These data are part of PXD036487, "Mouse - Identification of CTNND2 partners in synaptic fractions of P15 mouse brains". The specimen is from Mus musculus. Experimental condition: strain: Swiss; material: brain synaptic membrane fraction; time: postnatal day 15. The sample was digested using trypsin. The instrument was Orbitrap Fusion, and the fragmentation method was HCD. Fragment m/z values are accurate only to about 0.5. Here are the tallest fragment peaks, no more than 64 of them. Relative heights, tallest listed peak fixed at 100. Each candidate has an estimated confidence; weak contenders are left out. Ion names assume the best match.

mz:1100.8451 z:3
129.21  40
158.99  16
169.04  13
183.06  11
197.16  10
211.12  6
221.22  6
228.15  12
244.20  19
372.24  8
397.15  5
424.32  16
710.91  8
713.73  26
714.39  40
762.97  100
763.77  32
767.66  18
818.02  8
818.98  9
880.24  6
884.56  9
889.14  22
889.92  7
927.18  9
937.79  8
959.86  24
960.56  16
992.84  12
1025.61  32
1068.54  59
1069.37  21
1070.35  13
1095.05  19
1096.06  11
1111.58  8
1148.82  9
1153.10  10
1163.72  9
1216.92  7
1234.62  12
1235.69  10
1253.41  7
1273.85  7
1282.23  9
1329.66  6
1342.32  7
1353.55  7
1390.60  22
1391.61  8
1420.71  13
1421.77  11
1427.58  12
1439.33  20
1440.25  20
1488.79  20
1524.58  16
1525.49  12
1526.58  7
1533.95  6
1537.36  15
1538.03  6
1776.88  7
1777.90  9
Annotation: 244.20 -> y2 +PK; 372.24 -> y3 +K; 1427.58 -> y12; 714.39 -> y12++; 1524.58 -> y13 +P; 762.97 -> y13++; 1390.60 -> y24++; 1439.33 -> y25++ +P; 959.86 -> y25+++; 1488.79 -> y26++ +V; 1537.36 -> y27++ +P; 228.15 -> b2 +KV; 424.32 -> b4 +PV; 1163.72 -> b11; 1234.62 -> b12 +A; 1420.71 -> b13 +W; 710.91 -> b13++; 1533.95 -> b14 +I; 767.66 -> b14++; 1776.88 -> b16 +NE; 889.14 -> b16++; 937.79 -> b17++ +P; 129.21 -> y1-H2O; 1111.58 -> y9-NH3; 1329.66 -> y12-H3PO4; 1538.03 -> y28-H3PO4++; 211.12 -> b2-NH3; 880.24 -> b16-H2O++; 713.73 -> y13-H3PO4++ or y18+++; 884.56 -> y15++ or y23+++; 992.84 -> y26+++ or y27-H3PO4+++; 1068.54 -> precursor-H3PO4+++; 1095.05 -> precursor-H2O+++; 158.99 -> W immonium; 1235.69 -> b12 M+1; 1421.77 -> b13 M+1; 1525.49 -> y13 M+1; 1777.90 -> b16 M+1
Candidate: KVPVPEGLDLDAWINEPPSDSES[Phospho]EDEKPK 0.50; else KVPVPEGLDLDAWINEPPSDS[Phospho]ESEDEKPK 0.25
The site of the modification is ambiguous.